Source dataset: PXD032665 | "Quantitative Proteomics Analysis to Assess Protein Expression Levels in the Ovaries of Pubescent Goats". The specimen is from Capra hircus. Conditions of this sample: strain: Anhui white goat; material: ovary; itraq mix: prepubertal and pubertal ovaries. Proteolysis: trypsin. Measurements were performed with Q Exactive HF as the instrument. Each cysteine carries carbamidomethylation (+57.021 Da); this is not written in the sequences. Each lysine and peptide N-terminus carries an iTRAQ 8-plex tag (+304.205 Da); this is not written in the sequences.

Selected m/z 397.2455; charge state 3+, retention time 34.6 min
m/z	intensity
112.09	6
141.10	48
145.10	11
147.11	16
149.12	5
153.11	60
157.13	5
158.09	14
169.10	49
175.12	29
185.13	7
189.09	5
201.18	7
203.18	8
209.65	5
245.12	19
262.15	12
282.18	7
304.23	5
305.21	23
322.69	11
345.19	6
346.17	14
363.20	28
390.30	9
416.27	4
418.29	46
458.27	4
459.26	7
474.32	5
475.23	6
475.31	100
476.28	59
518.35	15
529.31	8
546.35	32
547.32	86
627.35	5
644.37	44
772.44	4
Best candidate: LGAPALTSR, probability 99%
Chemical formula: C45[13C]7H92N15[15N]O15; Monoisotopic mass: 1188.7133 Da; Bond coverage: 8 of 8; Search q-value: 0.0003; Order not shown by the fragments: none
Labelled peaks: 175.12 y1; 262.15 y2; 363.20 y3; 476.28 y4; 547.32 y5; 644.37 y6; 322.69 y6^2; 772.44 y8; 418.29 b1; 475.31 b2; 546.35 b3; 158.09 y1-NH3; 245.12 y2-NH3; 345.19 y3-H2O; 346.17 y3-NH3; 458.27 y4-H2O; 459.26 y4-NH3; 529.31 y5-H2O; 627.35 y6-NH3; 390.30 a1; 518.35 a3; 141.10 internal-AP-CO; 157.13 internal-AL-CO; 169.10 internal-AP; 185.13 internal-AL; 189.09 internal-TS; 282.18 internal-PAL; 112.09 imm(R-NH3)